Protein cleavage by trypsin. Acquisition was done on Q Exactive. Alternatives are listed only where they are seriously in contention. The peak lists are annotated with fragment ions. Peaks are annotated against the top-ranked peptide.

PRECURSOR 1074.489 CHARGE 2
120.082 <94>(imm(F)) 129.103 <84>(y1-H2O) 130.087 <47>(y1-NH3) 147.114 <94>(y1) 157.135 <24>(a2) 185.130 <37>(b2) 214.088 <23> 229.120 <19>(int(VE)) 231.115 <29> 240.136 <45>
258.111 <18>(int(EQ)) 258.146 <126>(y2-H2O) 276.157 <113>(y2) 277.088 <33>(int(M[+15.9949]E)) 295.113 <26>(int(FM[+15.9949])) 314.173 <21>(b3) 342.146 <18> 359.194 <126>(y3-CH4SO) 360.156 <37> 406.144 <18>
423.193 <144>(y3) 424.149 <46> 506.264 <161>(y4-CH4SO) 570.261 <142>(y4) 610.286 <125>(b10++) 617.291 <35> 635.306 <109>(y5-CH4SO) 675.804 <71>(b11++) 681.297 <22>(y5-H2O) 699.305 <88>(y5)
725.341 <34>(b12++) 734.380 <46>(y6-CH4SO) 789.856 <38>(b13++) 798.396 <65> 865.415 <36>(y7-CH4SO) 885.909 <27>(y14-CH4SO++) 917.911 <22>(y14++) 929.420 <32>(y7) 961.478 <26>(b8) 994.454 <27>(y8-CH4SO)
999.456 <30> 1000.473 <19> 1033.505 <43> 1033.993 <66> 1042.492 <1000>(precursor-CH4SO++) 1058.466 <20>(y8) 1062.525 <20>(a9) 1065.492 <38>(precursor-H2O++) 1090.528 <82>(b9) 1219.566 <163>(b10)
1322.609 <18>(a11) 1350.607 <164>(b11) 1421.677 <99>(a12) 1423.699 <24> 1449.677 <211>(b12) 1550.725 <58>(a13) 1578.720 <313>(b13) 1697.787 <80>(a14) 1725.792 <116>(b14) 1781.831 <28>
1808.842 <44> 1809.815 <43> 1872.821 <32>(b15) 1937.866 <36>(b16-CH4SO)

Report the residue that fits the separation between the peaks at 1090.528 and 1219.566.
A residue mass of 129.043, that of glutamate (E), matches the observed gap of 129.038.

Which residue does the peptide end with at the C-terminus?
K, that is, lysine.

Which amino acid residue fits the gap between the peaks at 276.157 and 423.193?
Here the gap is 147.036, a match for methionine (M) with oxidation with its residue mass of 147.035.

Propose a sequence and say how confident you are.
LAEQAERYEEMVEFM[+15.9949]EK (99%)

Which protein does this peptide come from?
14-3-3-like protein GF14 nu (GRF7, Q96300), residues 14 to 30 (not unique: other genes encoding it, 15).

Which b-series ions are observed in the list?
b2, b3, b8, b9, b10, b11, b12, b13, b14 and b15.

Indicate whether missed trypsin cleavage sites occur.
1 altogether: after R7.